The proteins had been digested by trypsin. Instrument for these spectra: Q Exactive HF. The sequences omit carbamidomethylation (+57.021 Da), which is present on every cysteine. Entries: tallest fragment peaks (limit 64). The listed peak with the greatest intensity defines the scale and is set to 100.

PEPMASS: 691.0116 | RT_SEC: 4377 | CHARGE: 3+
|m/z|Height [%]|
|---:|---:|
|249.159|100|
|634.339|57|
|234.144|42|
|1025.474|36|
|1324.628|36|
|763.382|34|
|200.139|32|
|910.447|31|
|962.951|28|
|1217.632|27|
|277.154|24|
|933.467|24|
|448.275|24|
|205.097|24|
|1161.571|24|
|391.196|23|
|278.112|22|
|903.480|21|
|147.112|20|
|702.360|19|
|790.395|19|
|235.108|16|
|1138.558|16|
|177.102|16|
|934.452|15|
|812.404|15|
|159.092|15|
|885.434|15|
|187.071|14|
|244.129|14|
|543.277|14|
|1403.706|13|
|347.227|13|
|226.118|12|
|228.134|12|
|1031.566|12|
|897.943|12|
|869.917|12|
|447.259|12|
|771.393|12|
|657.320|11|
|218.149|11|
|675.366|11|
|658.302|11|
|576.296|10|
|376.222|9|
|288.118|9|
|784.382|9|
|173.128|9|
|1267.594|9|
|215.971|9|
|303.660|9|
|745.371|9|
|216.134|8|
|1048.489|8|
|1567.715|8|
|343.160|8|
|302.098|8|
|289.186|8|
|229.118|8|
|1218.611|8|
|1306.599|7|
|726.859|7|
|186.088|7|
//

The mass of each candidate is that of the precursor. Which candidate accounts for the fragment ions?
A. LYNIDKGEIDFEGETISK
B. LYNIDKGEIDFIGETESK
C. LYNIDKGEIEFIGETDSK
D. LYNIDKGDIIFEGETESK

Choose A, LYNIDKGEIDFEGETISK. How many b and y ions does each candidate match? 19 for A, 16 for B, 13 for C and 10 for D.

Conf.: confident
Assigned peaks: 147.11 (y1), 187.07 (int(GE)), 200.14 (int(NI-CO)), 216.13 (y2-H2O), 228.13 (int(NI)), 229.12 (int(ID)), 234.14 (y2), 244.13 (int(DK)), 249.16 (a2), 277.15 (b2), 278.11 (int(YN)), 288.12 (int(GET)), 343.16 (int(NID)), 347.23 (y3), 391.20 (b3), 448.28 (y4), 634.34 (y6), 726.86 (y13++), 745.37 (y7-H2O), 763.38 (y7), 784.38 (y14++), 897.94 (y16++), 910.45 (y8), 933.47 (b8), 962.95 (b17++), 1025.47 (y9), 1138.56 (y10), 1161.57 (b10), 1267.59 (y11), 1306.60 (y12-H2O), 1324.63 (y12)
Likely interfering peptide: FGEDGYWGEKLDVEASAAK (3+), giving 205.10 (b2), 218.15 (y2), 289.19 (y3), 576.30 (y6), 675.37 (y7), 790.40 (y8), 903.48 (y9), 1031.57 (y10), 1217.63 (y12), 1403.71 (y13)